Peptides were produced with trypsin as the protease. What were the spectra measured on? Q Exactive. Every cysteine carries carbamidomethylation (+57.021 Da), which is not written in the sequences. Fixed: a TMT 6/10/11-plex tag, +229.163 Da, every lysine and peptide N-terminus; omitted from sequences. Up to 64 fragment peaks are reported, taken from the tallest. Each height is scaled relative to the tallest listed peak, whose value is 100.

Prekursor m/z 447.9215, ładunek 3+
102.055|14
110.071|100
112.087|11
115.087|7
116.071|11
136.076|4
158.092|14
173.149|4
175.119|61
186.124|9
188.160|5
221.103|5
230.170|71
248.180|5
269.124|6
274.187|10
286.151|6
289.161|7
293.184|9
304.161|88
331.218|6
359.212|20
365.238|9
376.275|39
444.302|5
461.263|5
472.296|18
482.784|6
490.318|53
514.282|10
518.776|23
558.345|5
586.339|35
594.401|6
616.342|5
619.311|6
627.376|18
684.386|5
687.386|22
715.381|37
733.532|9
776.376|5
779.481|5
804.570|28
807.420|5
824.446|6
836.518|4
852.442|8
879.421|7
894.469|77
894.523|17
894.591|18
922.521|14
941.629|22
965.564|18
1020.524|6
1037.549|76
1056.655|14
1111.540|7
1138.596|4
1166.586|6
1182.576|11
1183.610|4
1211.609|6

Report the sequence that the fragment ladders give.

The uncharged mass of the precursor at m/z 447.9215 (3+) is 1340.743 Da.

Stepping through the y ions from the C-terminus, beginning from water plus a proton (19.018):
y1 376.275: +357.257 = K(+229.16)
y2 490.318: +114.043 = N
y3 627.376: +137.058 = H
MH+ minus the last y ion: 714.37 = a gap (residues unknown)

Reading from the N-terminal end, the b series starts at a proton (1.007):
b1 359.212: +358.205 = E with the terminal +229.16
b2 472.296: +113.084 = L/I
b3 586.339: +114.043 = N
b4 715.381: +129.042 = E
b5 852.442: +137.061 = H
Last b -> MH+ - H2O (whole peptide): 471.30 = perhaps K(+229.16) + N (order unknown)

EINEHNK is the matched peptide, and its calculated mass is 1340.745 Da. The mass differences alone cannot distinguish L from I.

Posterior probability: 99%
Peak labels: 376.275 y1 +K, 490.318 y2 +N, 627.376 y3 +H, 359.212 b1 +E, 472.296 b2 +I, 586.339 b3 +N, 715.381 b4 +E, 852.442 b5 +H, 331.218 a1, 444.302 a2, 558.345 a3, 687.386 a4, 824.446 a5, 102.055 imm. E, 110.071 imm. H, 230.170 tag ion